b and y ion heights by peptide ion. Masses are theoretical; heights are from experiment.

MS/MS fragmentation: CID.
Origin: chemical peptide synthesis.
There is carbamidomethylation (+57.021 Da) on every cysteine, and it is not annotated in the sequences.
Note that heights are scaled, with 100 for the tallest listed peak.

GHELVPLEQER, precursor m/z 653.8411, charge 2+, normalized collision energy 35
add_peak(195.088, 4) b2
add_peak(324.130, 13) b3
add_peak(432.220, 2) y3
add_peak(437.214, 18) b4
add_peak(438.235, 3) b8(2+)
add_peak(536.283, 70) b5
add_peak(561.263, 2) y4
add_peak(674.347, 1) y5
add_peak(771.400, 100) y6
add_peak(870.468, 21) y7
add_peak(875.462, 1) b8
add_peak(983.552, 15) y8
add_peak(1112.595, 16) y9

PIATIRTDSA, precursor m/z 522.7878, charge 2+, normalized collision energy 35
add_peak(177.087, 1) y2
add_peak(211.144, 19) b2
add_peak(282.181, 9) b3
add_peak(377.235, 2) b7(2+)
add_peak(383.229, 4) b4
add_peak(393.162, 2) y4
add_peak(434.748, 18) b8(2+)
add_peak(474.261, 3) y9(2+)
add_peak(478.264, 24) b9(2+)
add_peak(496.313, 8) b5
add_peak(549.263, 9) y5
add_peak(652.414, 9) b6
add_peak(662.347, 15) y6
add_peak(753.462, 1) b7
add_peak(763.394, 25) y7
add_peak(834.432, 100) y8
add_peak(868.489, 4) b8
add_peak(947.516, 7) y9

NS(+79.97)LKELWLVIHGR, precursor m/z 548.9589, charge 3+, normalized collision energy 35
add_peak(175.119, 5) y1
add_peak(185.103, 15) y3(2+)
add_peak(232.140, 15) y2
add_peak(241.645, 15) y4(2+)
add_peak(282.049, 5) b2
add_peak(291.180, 32) y5(2+)
add_peak(347.722, 12) y6(2+)
add_peak(369.199, 63) y3
add_peak(440.761, 17) y7(2+)
add_peak(476.220, 17) b7(2+)
add_peak(482.283, 100) y4
add_peak(497.303, 5) y8(2+)
add_peak(523.228, 41) b4
add_peak(532.762, 49) b8(2+)
add_peak(561.825, 7) y9(2+)
add_peak(581.352, 56) y5
add_peak(582.297, 44) b9(2+)
add_peak(625.872, 7) y10(2+)
add_peak(638.839, 7) b10(2+)
add_peak(652.270, 7) b5
add_peak(682.414, 20) y11(2+)
add_peak(694.436, 17) y6
add_peak(707.368, 15) b11(2+)
add_peak(765.354, 7) b6
add_peak(880.515, 2) y7
add_peak(951.434, 20) b7
add_peak(1064.518, 10) b8
add_peak(1163.586, 2) b9

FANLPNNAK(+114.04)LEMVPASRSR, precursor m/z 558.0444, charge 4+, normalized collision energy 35
add_peak(219.113, 4) b2
add_peak(333.156, 6) b3
add_peak(337.191, 2) y6(2+)
add_peak(382.541, 1) y10(3+)
add_peak(386.725, 2) y7(2+)
add_peak(418.252, 6) y3
add_peak(446.240, 6) b4
add_peak(452.245, 7) y8(2+)
add_peak(463.254, 3) y11(3+)
add_peak(486.933, 4) y12(3+)
add_peak(505.284, 1) y4
add_peak(516.766, 9) y9(2+)
add_peak(524.947, 3) y13(3+)
add_peak(543.293, 4) b5
add_peak(573.308, 18) y10(2+)
add_peak(595.313, 100) y15(3+)
add_peak(599.322, 2) b10(2+)
add_peak(633.007, 14) y16(3+)
add_peak(656.676, 2) b17(3+)
add_peak(657.336, 2) b6
add_peak(663.844, 2) b11(2+)
add_peak(671.022, 41) y17(3+)
add_peak(673.374, 2) y6
add_peak(685.686, 2) b18(3+)
add_peak(694.377, 12) y11(2+)
add_peak(729.364, 2) b12(2+)
add_peak(771.378, 2) b7
add_peak(772.442, 2) y7
add_peak(778.898, 2) b13(2+)
add_peak(892.465, 11) y15(2+)
add_peak(903.483, 2) y8

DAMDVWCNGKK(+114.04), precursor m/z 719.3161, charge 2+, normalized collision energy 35
add_peak(261.156, 10) y1
add_peak(318.112, 9) b3
add_peak(360.677, 1) y5(2+)
add_peak(389.251, 9) y2
add_peak(433.139, 34) b4
add_peak(446.272, 17) y3
add_peak(453.716, 3) y6(2+)
add_peak(503.250, 7) y7(2+)
add_peak(532.207, 44) b5
add_peak(560.315, 24) y4
add_peak(589.242, 7) b10(2+)
add_peak(626.284, 45) y9(2+)
add_peak(661.803, 61) y10(2+)
add_peak(878.317, 12) b7
add_peak(906.425, 100) y6
add_peak(992.360, 2) b8
add_peak(1005.493, 19) y7
add_peak(1049.381, 1) b9
add_peak(1120.520, 17) y8
add_peak(1177.476, 2) b10

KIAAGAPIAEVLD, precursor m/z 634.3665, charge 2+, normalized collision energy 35
add_peak(242.186, 2) b2
add_peak(247.129, 13) y2
add_peak(313.223, 4) b3
add_peak(346.197, 5) y3
add_peak(384.261, 6) b4
add_peak(441.282, 4) b5
add_peak(461.771, 4) b10(2+)
add_peak(475.240, 3) y4
add_peak(511.306, 68) b11(2+)
add_peak(512.319, 37) b6
add_peak(546.277, 6) y5
add_peak(567.848, 100) b12(2+)
add_peak(609.372, 1) b7
add_peak(722.456, 9) b8
add_peak(756.414, 27) y7
add_peak(793.493, 6) b9
add_peak(827.451, 2) y8
add_peak(884.472, 5) y9
add_peak(922.536, 21) b10
add_peak(955.509, 8) y10
add_peak(1021.604, 54) b11
add_peak(1026.547, 7) y11

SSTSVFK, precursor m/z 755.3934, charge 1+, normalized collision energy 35
add_peak(276.119, 19) b3
add_peak(294.181, 100) y2
add_peak(363.151, 11) b4
add_peak(393.250, 23) y3
add_peak(462.219, 21) b5
add_peak(480.282, 30) y4
add_peak(581.329, 40) y5
add_peak(609.288, 10) b6
add_peak(668.361, 6) y6